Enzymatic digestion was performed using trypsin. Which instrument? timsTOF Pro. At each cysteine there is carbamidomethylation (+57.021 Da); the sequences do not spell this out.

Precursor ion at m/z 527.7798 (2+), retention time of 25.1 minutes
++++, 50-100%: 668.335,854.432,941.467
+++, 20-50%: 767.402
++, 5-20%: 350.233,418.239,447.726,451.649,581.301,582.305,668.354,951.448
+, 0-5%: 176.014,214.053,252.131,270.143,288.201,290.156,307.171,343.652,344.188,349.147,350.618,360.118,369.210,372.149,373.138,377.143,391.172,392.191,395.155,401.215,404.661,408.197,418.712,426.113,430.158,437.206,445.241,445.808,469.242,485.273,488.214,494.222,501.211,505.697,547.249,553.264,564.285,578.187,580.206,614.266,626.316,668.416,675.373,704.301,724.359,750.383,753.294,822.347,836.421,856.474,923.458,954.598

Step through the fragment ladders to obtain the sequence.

The precursor at m/z 527.7798 with charge 2+ has a neutral mass of 1053.545 Da.

Start at 19.018 (water plus a proton) and follow the y series from the C-terminus:
y(n) 418.239: +399.221 = an unread stretch
y(n) 581.301: +163.062 = Y
y(n) 668.335: +87.034 = S
y(n) 767.402: +99.067 = V
y(n) 854.432: +87.030 = S
y(n) 941.467: +87.035 = S
From the last y ion to the intact peptide (MH+): 113.09 = L/I

Sequence with mass gaps: LSSVSY(399.221 Da). Each L may be isoleucine.

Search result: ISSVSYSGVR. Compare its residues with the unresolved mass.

399.221 Da is SGVR, whose residues add up to 399.223.
Peptide mass: 1053.545 Da (calculated).

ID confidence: 99%
Peak identities: 270.14 [b3-H2O]; 369.21 [b4-H2O]; 395.16 [internal SYSG]; 401.22 [y4-NH3]; 418.24 [y4]; 418.71 [y8-H2O^2]; 581.30 [y5]; 668.34 [y6]; 750.38 [y7-NH3]; 767.40 [y7]; 836.42 [y8-H2O]; 854.43 [y8]; 923.46 [y9-H2O]; 941.47 [y9]